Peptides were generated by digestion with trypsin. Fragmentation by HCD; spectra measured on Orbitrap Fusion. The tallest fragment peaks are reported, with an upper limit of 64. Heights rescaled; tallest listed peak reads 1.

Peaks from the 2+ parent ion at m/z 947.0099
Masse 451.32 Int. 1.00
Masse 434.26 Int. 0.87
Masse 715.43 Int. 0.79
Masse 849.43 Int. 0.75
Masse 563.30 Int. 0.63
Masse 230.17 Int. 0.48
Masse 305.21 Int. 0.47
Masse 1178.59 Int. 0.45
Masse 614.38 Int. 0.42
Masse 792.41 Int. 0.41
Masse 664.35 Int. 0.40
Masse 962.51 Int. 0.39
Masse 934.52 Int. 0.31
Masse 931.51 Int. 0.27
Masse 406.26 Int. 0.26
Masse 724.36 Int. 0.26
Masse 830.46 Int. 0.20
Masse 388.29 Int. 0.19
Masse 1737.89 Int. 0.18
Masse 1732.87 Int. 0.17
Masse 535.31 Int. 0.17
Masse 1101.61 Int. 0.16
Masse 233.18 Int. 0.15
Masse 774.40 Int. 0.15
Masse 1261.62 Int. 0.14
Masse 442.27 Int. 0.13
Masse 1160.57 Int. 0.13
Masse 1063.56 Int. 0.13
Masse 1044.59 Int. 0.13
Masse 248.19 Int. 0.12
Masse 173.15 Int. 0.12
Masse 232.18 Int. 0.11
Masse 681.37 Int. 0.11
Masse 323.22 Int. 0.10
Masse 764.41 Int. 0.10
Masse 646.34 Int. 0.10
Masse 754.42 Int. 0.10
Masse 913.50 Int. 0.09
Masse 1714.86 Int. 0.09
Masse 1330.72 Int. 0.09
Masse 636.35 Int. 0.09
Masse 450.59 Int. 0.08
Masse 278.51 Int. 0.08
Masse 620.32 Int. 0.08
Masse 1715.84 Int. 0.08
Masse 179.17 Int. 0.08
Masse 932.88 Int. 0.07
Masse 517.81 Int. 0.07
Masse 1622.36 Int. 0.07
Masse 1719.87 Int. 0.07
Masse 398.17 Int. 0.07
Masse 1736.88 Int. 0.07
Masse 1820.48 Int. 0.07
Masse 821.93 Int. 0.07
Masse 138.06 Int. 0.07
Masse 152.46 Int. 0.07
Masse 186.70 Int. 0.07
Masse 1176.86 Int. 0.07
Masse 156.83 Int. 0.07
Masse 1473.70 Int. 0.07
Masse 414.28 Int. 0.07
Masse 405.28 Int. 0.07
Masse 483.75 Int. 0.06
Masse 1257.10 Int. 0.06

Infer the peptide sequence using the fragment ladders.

The precursor sits at m/z 947.0099 with charge 2+, so the neutral mass is 1892.005 Da.

The y-ion series, read from the C-terminus, with a start of 19.018 (water plus a proton):
y1 451.32: +432.30 = K(+304.21)
y2 614.38: +163.06 = Y
y3 715.43: +101.05 = T
y4 830.46: +115.03 = D
y5 931.51: +101.05 = T
y6 1044.59: +113.08 = L/I
y7 1101.61: +57.02 = G
y9 1330.72: +229.11 = tentatively Q + T, order unknown
Between the last y ion and the whole peptide (MH+): 562.29 = a mass that would fit E + E, after taking off the terminal +304.21

The b ladder begins at 1.007 (a proton) and is read from the N-terminus:
b1 434.26: +433.25 = E with the terminal +304.21
b2 563.30: +129.04 = E
b3 664.35: +101.05 = T
b4 792.41: +128.06 = Q
b5 849.43: +57.02 = G
b6 962.51: +113.08 = L/I
b7 1063.56: +101.05 = T
b8 1178.59: +115.03 = D
Whole peptide (MH+, less water) minus the last b ion: 696.41 = a gap of unknown composition

matched_peptide = [TMTpro]-EETQGITDTYK[TMTpro]; calculated_mass = 1892.002 Da. The steps do not tell L from I, so the letters chosen there are not shown by the ladders.

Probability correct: 99%
Explained peaks:
- 305.21: whole tag
- 406.26: a1
- 434.26: b1
- 451.32: y1
- 535.31: a2
- 563.30: b2
- 614.38: y2
- 636.35: a3
- 646.34: b3-H2O
- 664.35: b3
- 715.43: y3
- 764.41: a4
- 774.40: b4-H2O
- 792.41: b4
- 830.46: y4
- 849.43: b5
- 913.50: y5-H2O
- 931.51: y5
- 934.52: a6
- 962.51: b6
- 1044.59: y6
- 1063.56: b7
- 1101.61: y7
- 1160.57: b8-H2O
- 1178.59: b8
- 1261.62: b9-H2O
- 1330.72: y9